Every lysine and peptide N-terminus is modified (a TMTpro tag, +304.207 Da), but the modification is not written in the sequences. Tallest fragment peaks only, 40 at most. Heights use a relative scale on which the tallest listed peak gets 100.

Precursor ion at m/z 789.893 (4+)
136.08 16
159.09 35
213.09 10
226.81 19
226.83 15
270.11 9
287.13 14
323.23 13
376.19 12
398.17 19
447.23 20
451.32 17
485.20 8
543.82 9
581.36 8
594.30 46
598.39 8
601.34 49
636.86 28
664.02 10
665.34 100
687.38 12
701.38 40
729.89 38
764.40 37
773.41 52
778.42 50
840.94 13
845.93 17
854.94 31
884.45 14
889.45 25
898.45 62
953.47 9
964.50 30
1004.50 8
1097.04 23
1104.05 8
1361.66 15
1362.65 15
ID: EKGYDAEGSYSPDGQWIAFASNR
Chance of being right: 99%
Molecular formula: C128[13C]14H208N32[15N]4O45 | Calculated monoisotopic mass: 3155.5445 Da | Intensity explained: 83% | Cleavages seen: 15 of 22 | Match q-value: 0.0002 | Protein match: Component of the Tol biopolymer transport system (Bd2053, Q6MLF8) | Location: 179-201 | Species: Bdellovibrio bacteriovorus | Order not fixed by the main ion series: E1-Y4, P12-D13, G14-Q15, S21-R23
What each peak is:
136.08 16 Y immonium
159.09 35 W immonium
213.09 10 internal-PD
226.81 19 unassigned
226.83 15 unassigned
270.11 9 internal-PDG
287.13 14 unassigned
323.23 13 unassigned
376.19 12 y3
398.17 19 internal-PDGQ
447.23 20 y4
451.32 17 unassigned
485.20 8 unassigned
543.82 9 b4++
581.36 8 unassigned
594.30 46 y5
598.39 8 unassigned
601.34 49 b5++
636.86 28 b6++
664.02 10 unassigned
665.34 100 y6
687.38 12 unassigned
701.38 40 b7++
729.89 38 b8++
764.40 37 b9-H2O++
773.41 52 b9++
778.42 50 y7
840.94 13 unassigned
845.93 17 b10-H2O++
854.94 31 b10++
884.45 14 unassigned
889.45 25 b11-H2O++
898.45 62 b11++
953.47 9 unassigned
964.50 30 y8
1004.50 8 b13++
1097.04 23 b15++
1104.05 8 unassigned
1361.66 15 y12
1362.65 15 y12 isotope

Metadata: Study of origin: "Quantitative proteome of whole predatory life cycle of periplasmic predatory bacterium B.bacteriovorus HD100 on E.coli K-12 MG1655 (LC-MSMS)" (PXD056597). Source organism: Bdellovibrio bacteriovorus HD100. Cleaved with trypsin. Acquisition instrument: Orbitrap Fusion Lumos.